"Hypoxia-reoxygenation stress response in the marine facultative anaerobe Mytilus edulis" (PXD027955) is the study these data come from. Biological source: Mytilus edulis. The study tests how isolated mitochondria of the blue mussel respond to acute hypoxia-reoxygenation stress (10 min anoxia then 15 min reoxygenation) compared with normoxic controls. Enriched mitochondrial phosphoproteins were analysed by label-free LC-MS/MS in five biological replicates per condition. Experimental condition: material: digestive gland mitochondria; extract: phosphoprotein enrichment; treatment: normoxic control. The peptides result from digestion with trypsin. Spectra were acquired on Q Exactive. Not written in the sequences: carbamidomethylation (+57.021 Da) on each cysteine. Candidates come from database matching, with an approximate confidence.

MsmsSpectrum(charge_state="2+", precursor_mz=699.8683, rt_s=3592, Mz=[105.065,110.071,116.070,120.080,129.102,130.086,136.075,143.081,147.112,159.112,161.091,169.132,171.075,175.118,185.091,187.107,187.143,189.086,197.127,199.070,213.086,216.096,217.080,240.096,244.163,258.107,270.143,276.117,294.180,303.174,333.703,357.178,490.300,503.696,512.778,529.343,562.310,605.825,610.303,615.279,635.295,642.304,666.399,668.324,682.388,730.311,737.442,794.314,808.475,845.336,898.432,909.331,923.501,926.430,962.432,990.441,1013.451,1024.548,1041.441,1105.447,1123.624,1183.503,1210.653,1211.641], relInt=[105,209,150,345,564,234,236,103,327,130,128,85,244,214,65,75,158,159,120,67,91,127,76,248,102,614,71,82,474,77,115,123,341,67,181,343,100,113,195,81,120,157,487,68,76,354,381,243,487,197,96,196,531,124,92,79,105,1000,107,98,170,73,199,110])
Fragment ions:
- y(1), 175.118
- y(5), 529.343
- y(6), 666.399
- y(7), 737.442
- y(8), 808.475
- y(9), 923.501
- y(10), 1024.548
- y(10)++, 512.778
- y(11), 1123.624
- y(11)++, 562.310
- y(12), 1210.653
- y(12)++, 605.825
- b(2), 189.086
- b(3), 276.117
- b(2)-H2O, 171.075
- b(3)-H2O, 258.107
- b(4)-H2O, 357.178
- a(2), 161.091
- int AA, 143.081
- int SV-CO, 159.112
- int SV, 187.107
- int TD-H2O, 199.070
- int TD, 217.080
- imm H, 110.071
Interpretation: STSVTDAAHGALLR (0.99)
Mods: none
Matched intensity: 48%
From protein: IolG (MEDL_37342, A0A8S3SU72)
Location: 308-321
Observed mass: 1397.722 Da
Stretches of unproven order: S1-T2, G10-L13